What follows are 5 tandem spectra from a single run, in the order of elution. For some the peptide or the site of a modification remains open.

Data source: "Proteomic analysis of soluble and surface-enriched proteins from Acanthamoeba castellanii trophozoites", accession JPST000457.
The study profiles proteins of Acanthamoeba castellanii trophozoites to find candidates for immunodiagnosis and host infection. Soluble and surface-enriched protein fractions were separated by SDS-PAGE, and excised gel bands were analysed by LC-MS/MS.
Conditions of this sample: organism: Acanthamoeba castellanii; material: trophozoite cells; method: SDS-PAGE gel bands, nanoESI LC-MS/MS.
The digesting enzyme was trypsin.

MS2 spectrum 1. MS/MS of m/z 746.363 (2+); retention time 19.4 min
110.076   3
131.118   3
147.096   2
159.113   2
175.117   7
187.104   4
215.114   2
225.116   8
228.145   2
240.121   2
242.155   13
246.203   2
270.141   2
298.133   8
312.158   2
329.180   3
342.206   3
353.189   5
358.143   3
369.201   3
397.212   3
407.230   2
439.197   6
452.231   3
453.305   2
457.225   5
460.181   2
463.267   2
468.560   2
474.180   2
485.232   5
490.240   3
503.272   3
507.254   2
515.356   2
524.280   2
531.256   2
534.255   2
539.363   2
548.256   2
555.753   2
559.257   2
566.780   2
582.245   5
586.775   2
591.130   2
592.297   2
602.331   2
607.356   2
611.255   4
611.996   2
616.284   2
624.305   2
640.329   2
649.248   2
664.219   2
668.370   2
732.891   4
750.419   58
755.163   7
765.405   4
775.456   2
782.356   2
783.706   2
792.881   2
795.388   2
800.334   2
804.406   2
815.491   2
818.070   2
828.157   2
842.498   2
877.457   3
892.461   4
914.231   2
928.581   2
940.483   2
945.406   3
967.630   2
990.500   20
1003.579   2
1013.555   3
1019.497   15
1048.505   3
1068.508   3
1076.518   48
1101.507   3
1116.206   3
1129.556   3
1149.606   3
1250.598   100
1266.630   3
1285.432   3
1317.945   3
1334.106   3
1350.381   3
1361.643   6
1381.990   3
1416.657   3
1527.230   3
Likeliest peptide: IQSSGGLSESE[Methyl]IDR (speculative); alternatively IQSSGGLSESEID[Methyl]R (speculative); alternatively IQSSGGLSE[Methyl]SEIDR (speculative)
The doubt is over which residue is modified.
Observed mass: 1490.711 Da
Peak annotations (best match): 1250.598 is y12, 1076.518 is y10, 1019.497 is y9, 242.155 is b2, 225.116 is b2-NH3, 175.117 is y1, 1361.643 is y13-NH3, 329.180 is b3, 312.158 is b3-NH3, 616.284 is y5-NH3

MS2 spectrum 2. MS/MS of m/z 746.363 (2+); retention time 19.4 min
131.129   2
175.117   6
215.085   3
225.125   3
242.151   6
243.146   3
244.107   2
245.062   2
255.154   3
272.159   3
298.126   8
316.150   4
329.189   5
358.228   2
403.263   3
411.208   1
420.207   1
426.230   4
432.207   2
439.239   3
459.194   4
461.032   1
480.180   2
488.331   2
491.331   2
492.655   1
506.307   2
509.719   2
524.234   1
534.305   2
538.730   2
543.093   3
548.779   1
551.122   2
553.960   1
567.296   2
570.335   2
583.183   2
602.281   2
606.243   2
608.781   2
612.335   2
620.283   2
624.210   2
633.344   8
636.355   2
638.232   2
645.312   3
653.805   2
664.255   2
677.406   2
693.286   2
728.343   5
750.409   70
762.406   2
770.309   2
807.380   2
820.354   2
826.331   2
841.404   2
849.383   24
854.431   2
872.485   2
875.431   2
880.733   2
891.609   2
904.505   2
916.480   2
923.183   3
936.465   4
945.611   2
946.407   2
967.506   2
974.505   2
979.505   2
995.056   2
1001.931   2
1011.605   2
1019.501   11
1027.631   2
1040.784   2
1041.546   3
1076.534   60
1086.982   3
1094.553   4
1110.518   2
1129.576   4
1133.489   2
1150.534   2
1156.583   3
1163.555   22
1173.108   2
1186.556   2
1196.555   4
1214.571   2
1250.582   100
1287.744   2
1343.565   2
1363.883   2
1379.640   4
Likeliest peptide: no peptide assigned
Observed mass: 1490.711 Da

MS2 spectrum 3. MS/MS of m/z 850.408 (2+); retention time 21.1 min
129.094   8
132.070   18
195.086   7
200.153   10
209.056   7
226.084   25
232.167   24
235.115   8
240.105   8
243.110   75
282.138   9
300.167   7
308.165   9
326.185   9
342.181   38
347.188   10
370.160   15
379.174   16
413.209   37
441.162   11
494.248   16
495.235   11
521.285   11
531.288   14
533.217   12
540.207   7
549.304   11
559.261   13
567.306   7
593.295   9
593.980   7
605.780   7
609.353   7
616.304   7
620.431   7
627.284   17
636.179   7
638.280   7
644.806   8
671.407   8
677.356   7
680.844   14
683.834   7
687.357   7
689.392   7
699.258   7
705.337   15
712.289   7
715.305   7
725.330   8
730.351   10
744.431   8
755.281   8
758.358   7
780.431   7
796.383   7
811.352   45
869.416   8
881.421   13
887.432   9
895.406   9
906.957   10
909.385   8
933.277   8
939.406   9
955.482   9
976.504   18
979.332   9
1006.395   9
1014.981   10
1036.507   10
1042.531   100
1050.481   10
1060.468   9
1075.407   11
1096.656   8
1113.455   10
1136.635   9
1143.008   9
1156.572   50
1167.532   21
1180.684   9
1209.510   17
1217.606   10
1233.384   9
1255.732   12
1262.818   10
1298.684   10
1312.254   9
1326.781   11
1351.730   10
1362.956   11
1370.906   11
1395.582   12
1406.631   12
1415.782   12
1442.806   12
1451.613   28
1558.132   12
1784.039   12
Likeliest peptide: unknown
Observed mass: 1698.801 Da

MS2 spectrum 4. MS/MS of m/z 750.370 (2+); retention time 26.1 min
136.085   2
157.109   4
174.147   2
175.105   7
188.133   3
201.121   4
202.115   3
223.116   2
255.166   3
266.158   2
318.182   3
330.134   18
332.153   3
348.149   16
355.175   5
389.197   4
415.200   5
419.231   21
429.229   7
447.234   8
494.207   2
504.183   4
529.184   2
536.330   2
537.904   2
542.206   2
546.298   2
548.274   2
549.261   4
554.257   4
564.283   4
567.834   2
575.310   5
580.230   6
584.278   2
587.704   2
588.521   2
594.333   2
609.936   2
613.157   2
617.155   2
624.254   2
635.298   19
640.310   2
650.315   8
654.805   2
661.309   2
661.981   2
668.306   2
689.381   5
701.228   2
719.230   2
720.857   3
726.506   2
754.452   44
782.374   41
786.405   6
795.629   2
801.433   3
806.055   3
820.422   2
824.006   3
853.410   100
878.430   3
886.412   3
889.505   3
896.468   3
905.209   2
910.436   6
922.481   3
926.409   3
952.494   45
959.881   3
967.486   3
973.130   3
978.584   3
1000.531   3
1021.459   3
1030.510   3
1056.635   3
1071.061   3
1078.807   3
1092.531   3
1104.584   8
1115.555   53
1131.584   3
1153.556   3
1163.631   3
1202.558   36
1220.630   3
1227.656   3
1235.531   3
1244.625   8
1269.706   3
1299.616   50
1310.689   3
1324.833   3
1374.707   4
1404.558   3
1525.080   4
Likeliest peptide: VTPSYVAFTDTE[Methyl]R (good)
PTMs: methylation on E12 | Explained intensity: 53% | Observed mass: 1498.725 Da
Peak annotations: 853.410 is y7, 1115.555 is y9, 1299.616 is y11, 952.494 is y8, 782.374 is y6, 1202.558 is y10, 419.231 is y3, 635.298 is y5, 650.315 is y11²⁺, 201.121 is b2, 549.261 is y9-H2O²⁺, 157.109 is y1-H2O, 318.182 is y2, 548.274 is b5

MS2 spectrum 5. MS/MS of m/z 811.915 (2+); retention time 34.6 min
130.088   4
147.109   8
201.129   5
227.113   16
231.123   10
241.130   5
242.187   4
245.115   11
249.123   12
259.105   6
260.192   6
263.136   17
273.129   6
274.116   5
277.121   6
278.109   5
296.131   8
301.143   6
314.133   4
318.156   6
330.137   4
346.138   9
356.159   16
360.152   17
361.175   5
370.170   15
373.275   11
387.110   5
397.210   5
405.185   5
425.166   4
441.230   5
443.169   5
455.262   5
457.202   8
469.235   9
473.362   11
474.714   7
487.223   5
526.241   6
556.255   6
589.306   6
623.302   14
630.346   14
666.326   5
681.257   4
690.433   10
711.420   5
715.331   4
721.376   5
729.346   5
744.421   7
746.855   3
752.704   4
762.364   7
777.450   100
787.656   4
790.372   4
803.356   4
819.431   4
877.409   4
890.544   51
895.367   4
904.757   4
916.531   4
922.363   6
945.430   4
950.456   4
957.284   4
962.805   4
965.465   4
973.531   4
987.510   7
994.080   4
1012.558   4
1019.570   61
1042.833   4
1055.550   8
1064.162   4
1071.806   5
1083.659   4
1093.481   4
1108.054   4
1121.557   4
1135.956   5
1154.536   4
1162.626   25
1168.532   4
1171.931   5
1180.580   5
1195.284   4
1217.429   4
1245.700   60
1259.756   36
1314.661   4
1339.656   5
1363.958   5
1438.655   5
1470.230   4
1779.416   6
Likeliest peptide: EFSPE[Methyl]EISSMVLIK (good)
PTMs: methylation on E5 | Explained intensity: 36% | Observed mass: 1621.815 Da
Peak annotations: 777.450 is y7, 1019.570 is y9, 890.544 is y8, 1162.626 is y10, 630.346 is y11²⁺, 249.123 is a2, 373.275 is y3, 690.433 is y6, 346.138 is b3-H2O, 147.109 is y1, 260.192 is y2, 277.121 is b2, 259.105 is b2-H2O, 130.088 is y1-NH3, 242.187 is y2-H2O